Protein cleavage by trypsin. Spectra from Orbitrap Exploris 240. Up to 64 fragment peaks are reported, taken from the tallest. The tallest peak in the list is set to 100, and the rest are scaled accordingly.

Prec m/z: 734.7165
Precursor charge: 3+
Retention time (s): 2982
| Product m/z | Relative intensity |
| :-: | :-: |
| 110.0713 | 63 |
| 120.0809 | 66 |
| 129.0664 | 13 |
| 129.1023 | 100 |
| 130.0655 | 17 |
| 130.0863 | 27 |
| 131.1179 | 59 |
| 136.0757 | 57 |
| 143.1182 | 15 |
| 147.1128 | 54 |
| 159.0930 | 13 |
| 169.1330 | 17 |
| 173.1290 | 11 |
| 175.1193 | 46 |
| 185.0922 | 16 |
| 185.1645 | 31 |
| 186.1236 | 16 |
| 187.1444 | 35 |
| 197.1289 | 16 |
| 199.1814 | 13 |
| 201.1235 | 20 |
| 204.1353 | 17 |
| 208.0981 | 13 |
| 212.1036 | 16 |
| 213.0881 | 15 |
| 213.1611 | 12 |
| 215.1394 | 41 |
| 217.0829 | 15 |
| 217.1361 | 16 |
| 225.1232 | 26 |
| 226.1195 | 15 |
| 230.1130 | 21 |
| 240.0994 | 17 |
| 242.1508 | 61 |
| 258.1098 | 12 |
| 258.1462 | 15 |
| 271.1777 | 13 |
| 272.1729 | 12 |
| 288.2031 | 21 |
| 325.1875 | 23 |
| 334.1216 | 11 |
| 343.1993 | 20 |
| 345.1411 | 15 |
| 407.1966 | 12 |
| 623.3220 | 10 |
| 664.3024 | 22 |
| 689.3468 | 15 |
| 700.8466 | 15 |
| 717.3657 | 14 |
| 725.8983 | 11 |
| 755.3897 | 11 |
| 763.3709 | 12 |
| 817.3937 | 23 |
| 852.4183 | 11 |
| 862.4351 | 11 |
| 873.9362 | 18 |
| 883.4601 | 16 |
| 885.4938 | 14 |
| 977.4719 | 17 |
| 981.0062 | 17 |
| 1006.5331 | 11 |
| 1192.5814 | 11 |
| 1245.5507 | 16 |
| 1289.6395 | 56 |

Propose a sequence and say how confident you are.
1. LQTIISEQPSKDVVEQMEK (99%)

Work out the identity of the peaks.
- 129.1023: y1-18
- 130.0655: y2-17^2
- 130.0863: y1-17
- 147.1128: y1
- 225.1232: b2-17
- 242.1508: b2
- 258.1462: y2-18
- 325.1875: b3-18
- 343.1993: b3
- 345.1411: SEQ internal
- 407.1966: y3
- 664.3024: y5
- 700.8466: y12-17^2
- 763.3709: y6
- 817.3937: y14^2
- 862.4351: y7
- 873.9362: y15^2
- 977.4719: y8
- 981.0062: y17^2
- 1192.5814: y10
- 1289.6395: y11

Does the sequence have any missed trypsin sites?
n = 1; after K11.

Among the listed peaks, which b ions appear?
b2 and b3.

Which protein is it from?
Kinectin 1 (KTN1, G1SZR7), residues 716 to 734.

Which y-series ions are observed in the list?
y1, y3, y5, y6, y7, y8, y10, y11, y14, y15 and y17.